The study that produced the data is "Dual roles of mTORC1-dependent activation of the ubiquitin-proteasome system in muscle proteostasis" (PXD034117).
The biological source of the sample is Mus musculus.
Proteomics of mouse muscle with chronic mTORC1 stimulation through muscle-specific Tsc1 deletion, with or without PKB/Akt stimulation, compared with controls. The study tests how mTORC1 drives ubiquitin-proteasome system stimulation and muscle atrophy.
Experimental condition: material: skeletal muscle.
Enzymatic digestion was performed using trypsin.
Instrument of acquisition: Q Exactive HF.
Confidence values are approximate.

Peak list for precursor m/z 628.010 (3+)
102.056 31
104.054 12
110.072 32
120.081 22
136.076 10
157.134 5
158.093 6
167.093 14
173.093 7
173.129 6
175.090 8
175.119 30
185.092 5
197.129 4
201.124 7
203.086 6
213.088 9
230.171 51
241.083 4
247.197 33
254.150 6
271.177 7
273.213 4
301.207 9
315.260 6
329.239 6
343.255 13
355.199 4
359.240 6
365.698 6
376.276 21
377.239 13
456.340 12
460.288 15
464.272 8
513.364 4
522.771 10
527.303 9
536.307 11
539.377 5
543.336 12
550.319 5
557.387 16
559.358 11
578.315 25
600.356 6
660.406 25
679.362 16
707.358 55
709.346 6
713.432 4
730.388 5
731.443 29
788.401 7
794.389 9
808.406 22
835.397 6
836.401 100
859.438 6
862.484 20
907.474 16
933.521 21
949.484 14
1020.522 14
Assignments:
mz,ion
836.401,b5
707.358,b4
230.171,intact tag
102.056,E immonium
175.119,y1
731.443,y7
578.315,b3
660.406,y6
808.406,a5
120.081,F immonium
933.521,y9
862.484,y8
679.362,a4
460.288,y4
949.484,b6
1020.522,b7
377.239,b1
104.054,M immonium
559.358,y5
175.090,AM-CO internal
464.272,b2
173.093,AT internal
201.124,TV internal
271.177,y2-NH3
359.240,y3
203.086,AM internal
158.093,y1-NH3
173.129,TV-CO internal
550.319,a3
713.432,y7-H2O
Shortlist:
1) [TMT6plex]-FSNEEIAMATVTALR (confidence 90%)
Modifications: a TMT 6/10/11-plex tag on the N-terminus
Chemical formula: C79[13C]4H137N20[15N]O26S
Calculated monoisotopic mass: 1880.9869 Da
Explained intensity: 64%
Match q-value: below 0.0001
Observed mass: 1881.008 Da